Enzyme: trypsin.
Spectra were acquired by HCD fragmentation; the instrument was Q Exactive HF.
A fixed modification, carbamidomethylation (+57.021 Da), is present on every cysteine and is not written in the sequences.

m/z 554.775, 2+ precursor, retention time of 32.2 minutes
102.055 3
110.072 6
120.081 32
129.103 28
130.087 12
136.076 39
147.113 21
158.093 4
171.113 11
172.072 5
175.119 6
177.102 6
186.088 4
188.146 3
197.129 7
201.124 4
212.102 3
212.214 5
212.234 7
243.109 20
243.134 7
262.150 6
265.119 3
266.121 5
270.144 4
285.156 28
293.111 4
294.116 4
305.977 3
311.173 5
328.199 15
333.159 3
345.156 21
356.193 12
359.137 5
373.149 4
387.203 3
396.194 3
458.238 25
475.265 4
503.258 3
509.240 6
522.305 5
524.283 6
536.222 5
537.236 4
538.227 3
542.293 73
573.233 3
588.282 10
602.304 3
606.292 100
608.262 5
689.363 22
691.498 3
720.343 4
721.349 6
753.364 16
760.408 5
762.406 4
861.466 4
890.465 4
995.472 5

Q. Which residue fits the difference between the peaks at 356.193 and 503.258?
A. Peak-to-peak difference 147.065; matches phenylalanine (F), residue mass 147.068.

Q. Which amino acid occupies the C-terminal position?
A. Residue: lysine (K).

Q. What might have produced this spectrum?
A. LGNAFPGGM[Oxidation]TK (0.99)

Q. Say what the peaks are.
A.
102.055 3 unassigned
110.072 6 unassigned
120.081 32 imm F
129.103 28 y1-H2O
130.087 12 y1-NH3
136.076 39 unassigned
147.113 21 y1
158.093 4 unassigned
171.113 11 b2
172.072 5 unassigned
175.119 6 unassigned
177.102 6 unassigned
186.088 4 unassigned
188.146 3 unassigned
197.129 7 unassigned
201.124 4 unassigned
212.102 3 int(PGG)
212.214 5 unassigned
212.234 7 unassigned
243.109 20 int(GNA)
243.134 7 unassigned
262.150 6 unassigned
265.119 3 unassigned
266.121 5 unassigned
270.144 4 unassigned
285.156 28 b3
293.111 4 unassigned
294.116 4 unassigned
305.977 3 unassigned
311.173 5 unassigned
328.199 15 a4
333.159 3 int(NAF)
345.156 21 unassigned
356.193 12 b4
359.137 5 int(PGGM[Oxidation])
373.149 4 unassigned
387.203 3 unassigned
396.194 3 unassigned
458.238 25 unassigned
475.265 4 a5
503.258 3 b5
509.240 6 y5
522.305 5 unassigned
524.283 6 unassigned
536.222 5 unassigned
537.236 4 unassigned
538.227 3 unassigned
542.293 73 y6-CH4SO
573.233 3 unassigned
588.282 10 y6-H2O
602.304 3 unassigned
606.292 100 y6
608.262 5 unassigned
689.363 22 y7-CH4SO
691.498 3 unassigned
720.343 4 unassigned
721.349 6 unassigned
753.364 16 y7
760.408 5 unassigned
762.406 4 unassigned
861.466 4 unassigned
890.465 4 unassigned
995.472 5 y10

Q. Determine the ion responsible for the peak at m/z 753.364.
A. What appears at m/z 753.364 is y7, namely the last 7 residues (FPGGMTK), charge 1+.

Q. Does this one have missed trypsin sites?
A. Missed sites: 0.

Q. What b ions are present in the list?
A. b2, b3, b4 and b5.